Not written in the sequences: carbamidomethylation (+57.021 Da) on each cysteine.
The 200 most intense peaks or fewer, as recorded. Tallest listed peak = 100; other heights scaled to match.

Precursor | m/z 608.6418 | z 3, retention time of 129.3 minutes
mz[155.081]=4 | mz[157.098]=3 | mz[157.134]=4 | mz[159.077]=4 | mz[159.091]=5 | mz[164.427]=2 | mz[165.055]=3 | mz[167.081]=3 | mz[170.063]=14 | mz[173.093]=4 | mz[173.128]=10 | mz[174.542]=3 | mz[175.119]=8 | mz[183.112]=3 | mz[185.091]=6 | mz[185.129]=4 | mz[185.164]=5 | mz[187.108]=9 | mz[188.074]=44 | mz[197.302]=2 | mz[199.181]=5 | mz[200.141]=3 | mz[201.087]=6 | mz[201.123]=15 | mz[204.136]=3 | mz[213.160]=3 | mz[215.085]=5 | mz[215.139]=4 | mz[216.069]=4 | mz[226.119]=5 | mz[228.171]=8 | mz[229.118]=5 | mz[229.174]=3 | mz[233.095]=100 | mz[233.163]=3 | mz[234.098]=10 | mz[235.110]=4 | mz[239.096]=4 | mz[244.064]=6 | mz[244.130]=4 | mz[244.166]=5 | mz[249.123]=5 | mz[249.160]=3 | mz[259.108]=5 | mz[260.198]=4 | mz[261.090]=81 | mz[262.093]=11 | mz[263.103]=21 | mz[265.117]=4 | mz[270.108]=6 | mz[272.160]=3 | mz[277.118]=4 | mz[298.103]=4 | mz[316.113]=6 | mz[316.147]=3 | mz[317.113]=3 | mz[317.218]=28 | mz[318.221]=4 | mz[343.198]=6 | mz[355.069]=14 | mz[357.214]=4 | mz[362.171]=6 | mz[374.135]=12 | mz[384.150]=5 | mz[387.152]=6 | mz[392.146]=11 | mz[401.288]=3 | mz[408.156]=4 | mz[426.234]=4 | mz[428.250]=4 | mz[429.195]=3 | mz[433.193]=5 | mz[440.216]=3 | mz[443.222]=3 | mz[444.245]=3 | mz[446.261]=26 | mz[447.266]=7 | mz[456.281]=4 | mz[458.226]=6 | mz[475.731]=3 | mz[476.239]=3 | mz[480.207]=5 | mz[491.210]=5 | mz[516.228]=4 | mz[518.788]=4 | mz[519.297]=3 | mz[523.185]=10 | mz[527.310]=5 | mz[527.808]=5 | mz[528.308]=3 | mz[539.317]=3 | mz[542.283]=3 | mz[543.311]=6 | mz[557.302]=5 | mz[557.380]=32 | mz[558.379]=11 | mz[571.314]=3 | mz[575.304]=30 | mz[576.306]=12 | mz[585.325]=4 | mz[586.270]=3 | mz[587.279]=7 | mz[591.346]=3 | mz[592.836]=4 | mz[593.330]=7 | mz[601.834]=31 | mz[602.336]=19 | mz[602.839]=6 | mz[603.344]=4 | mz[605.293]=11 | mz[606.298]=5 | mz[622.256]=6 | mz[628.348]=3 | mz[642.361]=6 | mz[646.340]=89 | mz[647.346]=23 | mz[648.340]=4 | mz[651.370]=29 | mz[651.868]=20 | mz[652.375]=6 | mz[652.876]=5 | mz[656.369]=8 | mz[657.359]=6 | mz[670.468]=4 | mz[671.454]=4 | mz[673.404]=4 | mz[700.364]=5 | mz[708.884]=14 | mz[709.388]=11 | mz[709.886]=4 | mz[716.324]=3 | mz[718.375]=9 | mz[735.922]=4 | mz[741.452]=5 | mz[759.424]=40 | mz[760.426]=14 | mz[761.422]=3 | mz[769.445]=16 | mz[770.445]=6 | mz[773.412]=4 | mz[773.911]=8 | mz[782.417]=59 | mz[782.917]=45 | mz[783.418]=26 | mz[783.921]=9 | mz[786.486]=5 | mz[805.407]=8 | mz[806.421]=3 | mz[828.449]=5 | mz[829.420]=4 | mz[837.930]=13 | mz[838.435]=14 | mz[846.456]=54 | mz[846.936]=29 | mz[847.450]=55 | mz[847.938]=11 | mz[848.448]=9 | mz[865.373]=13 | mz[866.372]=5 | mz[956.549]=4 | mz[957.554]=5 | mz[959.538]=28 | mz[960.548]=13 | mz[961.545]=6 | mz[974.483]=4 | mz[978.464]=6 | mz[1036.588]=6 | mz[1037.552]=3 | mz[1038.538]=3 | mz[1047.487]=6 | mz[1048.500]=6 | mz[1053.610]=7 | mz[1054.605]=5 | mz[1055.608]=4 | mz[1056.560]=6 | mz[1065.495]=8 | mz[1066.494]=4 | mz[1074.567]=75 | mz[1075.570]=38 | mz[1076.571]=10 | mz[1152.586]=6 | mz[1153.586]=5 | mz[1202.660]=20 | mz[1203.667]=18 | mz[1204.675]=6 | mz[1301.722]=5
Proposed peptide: MEFDVKDLSLAEEGLK
Assignment confidence: confident, 99%
Alternative assignments: -
Modifications: none | Chemical formula: C80H130N18O28S | Calculated mass: 1822.9023 Da | Explained intensity: 70% | Protein's organism: Aquifex aeolicus | Observed mass: 1822.904 Da
Ions assigned:
157.13 → internal LA-CO
173.09 → internal AE-CO
173.13 → internal LS-CO
183.11 → internal LS-H2O
185.13 → internal LA
201.09 → internal AE
201.12 → internal LS
229.12 → internal DL
233.10 → a2
234.10 → a2 isotope
244.13 → internal KD
249.12 → internal EF-CO
259.11 → internal EF-H2O
260.20 → y2
261.09 → b2
262.09 → b2 isotope
263.10 → internal FD
272.16 → internal SLA
277.12 → internal EF
298.10 → internal EEG-H2O
316.11 → internal EEG
317.11 → internal EEG isotope
317.22 → y3
318.22 → y3 isotope
343.20 → internal DVK
357.21 → internal KDL
362.17 → internal FDV
374.14 → internal EFD-H2O
387.15 → internal AEEG
392.15 → internal EFD
408.16 → b3
428.25 → y4-H2O
429.20 → internal EEGL
433.19 → b7 2+
444.25 → internal KDLS
446.26 → y4
447.27 → y4 isotope
458.23 → internal DVKD
491.21 → internal EFDV
523.19 → b4
575.30 → y5
576.31 → y5 isotope
592.84 → y11-H2O 2+
601.83 → y11 2+
602.34 → y11 2+ isotope
602.84 → y11 2+ 2nd isotope
603.34 → y11 2+ 3rd isotope
622.26 → b5
642.36 → y12-H2O 2+
646.34 → y6
647.35 → y6 isotope
651.37 → y12 2+
651.87 → y12 2+ isotope
652.38 → y12 2+ 2nd isotope
652.88 → y12 2+ 3rd isotope
700.36 → y13-NH3 2+
708.88 → y13 2+
709.39 → y13 2+ isotope
709.89 → y13 2+ 2nd isotope
759.42 → y7
760.43 → y7 isotope
773.41 → y14-H2O 2+
773.91 → y14-NH3 2+
782.42 → y14 2+
782.92 → y14 2+ isotope
783.42 → y14 2+ 2nd isotope
783.92 → y14 2+ 3rd isotope
828.45 → y8-H2O
829.42 → y8-NH3
837.93 → y15-H2O 2+
838.44 → y15-H2O 2+ isotope
846.46 → y8
846.94 → y15 2+
865.37 → b7
866.37 → b7 isotope
959.54 → y9
960.55 → y9 isotope
961.55 → y9 2nd isotope
978.46 → b8
1047.49 → b9-H2O
1056.56 → y10-H2O
1065.50 → b9
1066.49 → b9 isotope
1074.57 → y10
1075.57 → y10 isotope
1076.57 → y10 2nd isotope
1202.66 → y11
1203.67 → y11 isotope
1204.68 → y11 2nd isotope
1301.72 → y12
Another precursor seems to contribute: KVLDEALPGDNIGVLLR (3+), giving y1 175.12, b2 228.17, y3 401.29, b4 456.28, y5 557.38, b5 585.33, b7 769.45, y9 956.55, y10 1053.61, b11 1152.59

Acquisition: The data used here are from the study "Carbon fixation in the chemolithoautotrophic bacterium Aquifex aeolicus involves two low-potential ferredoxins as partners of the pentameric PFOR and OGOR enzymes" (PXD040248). Sampled organism(s): Aquifex aeolicus. The digest was prepared with trypsin. Fragmentation was carried out by HCD, with Q Exactive as the instrument.